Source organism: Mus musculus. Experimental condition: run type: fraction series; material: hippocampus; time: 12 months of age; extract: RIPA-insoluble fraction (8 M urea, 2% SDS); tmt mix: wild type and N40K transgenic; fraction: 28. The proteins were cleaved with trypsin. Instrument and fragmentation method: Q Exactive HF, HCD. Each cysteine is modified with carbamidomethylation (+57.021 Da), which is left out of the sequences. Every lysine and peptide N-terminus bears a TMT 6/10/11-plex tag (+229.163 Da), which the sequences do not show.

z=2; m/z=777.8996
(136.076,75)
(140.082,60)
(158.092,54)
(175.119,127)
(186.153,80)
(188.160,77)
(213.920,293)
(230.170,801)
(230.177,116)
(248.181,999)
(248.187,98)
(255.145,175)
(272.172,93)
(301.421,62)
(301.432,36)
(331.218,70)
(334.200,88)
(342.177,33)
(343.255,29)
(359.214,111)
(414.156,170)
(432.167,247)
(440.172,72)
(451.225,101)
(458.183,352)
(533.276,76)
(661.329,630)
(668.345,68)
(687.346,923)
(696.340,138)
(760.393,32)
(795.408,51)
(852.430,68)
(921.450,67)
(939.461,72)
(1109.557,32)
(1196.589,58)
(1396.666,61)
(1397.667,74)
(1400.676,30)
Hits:
  ESSYVGSVGTSPR (confident)
Formula: C63[13C]4H108N17[15N]O24; Theoretical neutral mass: 1553.7888 Da; Mass error: -2.7 ppm; Matched intensity: 32%; Backbone bonds with an ion: 10 of 12; Observed mass: 1553.785 Da
Interpreted peaks:
* 136.076 = immonium Y
* 158.092 = y1-NH3
* 175.119 = y1
* 230.170 = whole tag
* 255.145 = y2-NH3
* 272.172 = y2
* 331.218 = a1
* 342.177 = y3-NH3
* 359.214 = b1
* 533.276 = b3
* 668.345 = a4
* 696.340 = b4
* 760.393 = y8
* 795.408 = b5
* 852.430 = b6
* 921.450 = b7-H2O
* 939.461 = b7
* 1109.557 = y11
* 1196.589 = b10